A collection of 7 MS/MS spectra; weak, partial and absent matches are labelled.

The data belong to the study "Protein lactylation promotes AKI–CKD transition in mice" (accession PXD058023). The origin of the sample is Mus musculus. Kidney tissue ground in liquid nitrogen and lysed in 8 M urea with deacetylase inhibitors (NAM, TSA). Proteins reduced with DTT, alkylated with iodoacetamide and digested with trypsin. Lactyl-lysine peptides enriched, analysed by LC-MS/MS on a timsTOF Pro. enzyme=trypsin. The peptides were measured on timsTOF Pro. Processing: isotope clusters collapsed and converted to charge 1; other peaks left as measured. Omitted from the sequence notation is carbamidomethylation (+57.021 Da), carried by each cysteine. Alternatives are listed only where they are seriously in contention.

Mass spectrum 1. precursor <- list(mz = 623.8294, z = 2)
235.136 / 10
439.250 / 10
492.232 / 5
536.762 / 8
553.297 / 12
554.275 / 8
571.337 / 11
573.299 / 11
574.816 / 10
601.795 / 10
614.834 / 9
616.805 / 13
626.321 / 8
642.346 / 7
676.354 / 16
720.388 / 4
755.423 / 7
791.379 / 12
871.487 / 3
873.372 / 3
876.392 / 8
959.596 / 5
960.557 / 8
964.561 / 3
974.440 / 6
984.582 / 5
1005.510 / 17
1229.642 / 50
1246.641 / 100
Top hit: QLK[hydroxyisobutyryl]DAIDETK
Confidence in the match: high, 90%
Formula: C53H91N13O21; Mass error: -0.8 ppm; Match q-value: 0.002; Residues the ladder does not order: Q1-L2, D7-K10
Ion assignments: 439.25 b3-NH3 | 492.23 y4 | 553.30 b4-H2O | 554.28 b4-NH3 | 614.83 parent-H2O++ | 642.35 b5 | 676.35 y6 | 755.42 b6 | 791.38 y7 | 1005.51 y8

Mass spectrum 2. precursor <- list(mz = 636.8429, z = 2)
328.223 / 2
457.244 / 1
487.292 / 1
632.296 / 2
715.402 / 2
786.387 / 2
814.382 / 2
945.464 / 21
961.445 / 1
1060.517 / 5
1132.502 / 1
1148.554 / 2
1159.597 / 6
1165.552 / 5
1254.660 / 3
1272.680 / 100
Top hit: LK[hydroxyisobutyryl]DDEVAQLR
Confidence in the match: low, 40%
Ion assignments: 328.22 b2 | 487.29 y4 | 715.40 y6 | 786.39 b6 | 945.46 y8 | 1159.60 y9 | 1272.68 parent

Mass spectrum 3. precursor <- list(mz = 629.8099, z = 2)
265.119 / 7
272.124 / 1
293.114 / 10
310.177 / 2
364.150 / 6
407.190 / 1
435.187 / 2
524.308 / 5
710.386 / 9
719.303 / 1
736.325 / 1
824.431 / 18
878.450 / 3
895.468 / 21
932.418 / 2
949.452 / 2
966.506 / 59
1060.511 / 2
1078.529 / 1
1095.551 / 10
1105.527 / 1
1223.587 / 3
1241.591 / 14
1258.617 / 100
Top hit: YEAANWK[hydroxyisobutyryl]YK
Confidence in the match: high, 90%
Formula: C60H83N13O17; Mass error: +1.8 ppm; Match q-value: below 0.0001; Residues the ladder does not order: Y8-K9
Ion assignments: 265.12 a2 | 272.12 EAA internal | 293.11 b2 | 310.18 y2 | 364.15 b3 | 407.19 a4 | 435.19 b4 | 524.31 y3 | 710.39 y4 | 824.43 y5 | 878.45 y6-NH3 | 895.47 y6 | 932.42 b7-NH3 | 966.51 y7 | 1078.53 y8-NH3 | 1095.55 y8 | 1258.62 parent

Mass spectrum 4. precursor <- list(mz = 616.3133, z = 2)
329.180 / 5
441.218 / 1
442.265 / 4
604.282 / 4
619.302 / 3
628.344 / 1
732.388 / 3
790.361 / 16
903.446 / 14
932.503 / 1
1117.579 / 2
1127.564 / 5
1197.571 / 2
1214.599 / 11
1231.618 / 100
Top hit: NK[hydroxyisobutyryl]IWYEHR
Confidence in the match: high, 90%
Formula: C57H82N16O15; Mass error: -2.0 ppm; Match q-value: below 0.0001; Residues the ladder does not order: E6-R8
Ion assignments: 329.18 b2 | 441.22 y3 | 442.27 b3 | 604.28 y4 | 628.34 b4 | 790.36 y5 | 903.45 y6 | 1117.58 y7 | 1231.62 parent

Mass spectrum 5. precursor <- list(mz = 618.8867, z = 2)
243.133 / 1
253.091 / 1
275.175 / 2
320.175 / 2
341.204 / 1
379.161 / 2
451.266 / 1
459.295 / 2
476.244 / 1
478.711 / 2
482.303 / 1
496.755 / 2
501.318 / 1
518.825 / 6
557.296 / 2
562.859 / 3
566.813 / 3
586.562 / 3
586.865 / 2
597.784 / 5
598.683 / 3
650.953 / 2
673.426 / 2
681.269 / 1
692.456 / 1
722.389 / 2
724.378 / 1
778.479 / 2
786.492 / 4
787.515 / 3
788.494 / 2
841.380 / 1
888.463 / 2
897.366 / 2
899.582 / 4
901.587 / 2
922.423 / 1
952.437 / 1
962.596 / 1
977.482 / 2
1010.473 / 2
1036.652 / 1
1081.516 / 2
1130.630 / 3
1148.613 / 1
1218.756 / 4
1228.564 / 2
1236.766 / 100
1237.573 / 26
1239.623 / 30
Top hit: LSHLIK[hydroxyisobutyryl]LAQK
Confidence in the match: low, 40%
Ion assignments: 275.18 y2 | 320.18 b3-H2O | 451.27 b4 | 459.30 y4 | 518.83 y8++ | 673.43 y5 | 778.48 b6 | 899.58 y7 | 962.60 b8 | 1036.65 y8 | 1236.77 parent

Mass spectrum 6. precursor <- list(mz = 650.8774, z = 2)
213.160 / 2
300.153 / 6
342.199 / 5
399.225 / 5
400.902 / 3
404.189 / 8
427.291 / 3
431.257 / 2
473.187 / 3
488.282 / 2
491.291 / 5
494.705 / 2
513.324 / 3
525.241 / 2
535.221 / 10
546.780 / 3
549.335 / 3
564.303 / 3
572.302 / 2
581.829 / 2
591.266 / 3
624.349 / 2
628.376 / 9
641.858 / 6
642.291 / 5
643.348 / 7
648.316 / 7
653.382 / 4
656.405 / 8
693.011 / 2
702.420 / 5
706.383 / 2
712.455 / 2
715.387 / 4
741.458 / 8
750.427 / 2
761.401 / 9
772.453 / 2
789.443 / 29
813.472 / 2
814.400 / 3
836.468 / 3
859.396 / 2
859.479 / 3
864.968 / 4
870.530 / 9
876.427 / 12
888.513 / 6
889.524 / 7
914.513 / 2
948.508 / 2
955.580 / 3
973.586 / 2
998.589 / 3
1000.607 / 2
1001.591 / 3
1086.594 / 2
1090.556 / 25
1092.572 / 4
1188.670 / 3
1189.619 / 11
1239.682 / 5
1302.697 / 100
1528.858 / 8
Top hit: IADLVSK[hydroxyisobutyryl]ELAR
Confidence in the match: low, 40%
Ion assignments: 300.15 b3 | 488.28 y4 | 702.42 y5 | 789.44 y6 | 813.47 b7 | 888.51 y7 | 1001.59 y8

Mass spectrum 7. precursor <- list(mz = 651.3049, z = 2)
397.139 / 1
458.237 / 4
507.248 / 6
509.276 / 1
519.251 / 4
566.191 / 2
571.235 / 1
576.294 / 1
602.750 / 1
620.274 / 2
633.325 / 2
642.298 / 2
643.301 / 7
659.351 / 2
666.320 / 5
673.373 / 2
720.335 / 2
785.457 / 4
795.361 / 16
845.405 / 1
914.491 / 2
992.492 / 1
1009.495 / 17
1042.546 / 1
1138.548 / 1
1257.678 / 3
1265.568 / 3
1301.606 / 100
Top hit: YEK[hydroxyisobutyryl]EFSQER
Confidence in the match: high, 90%
Formula: C57H84N14O21; Mass error: +1.3 ppm; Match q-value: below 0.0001; Residues the ladder does not order: S6-R9
Ion assignments: 507.25 b3 | 519.25 y4 | 642.30 parent-H2O++ | 666.32 y5 | 795.36 y6 | 1009.50 y7 | 1138.55 y8 | 1301.61 parent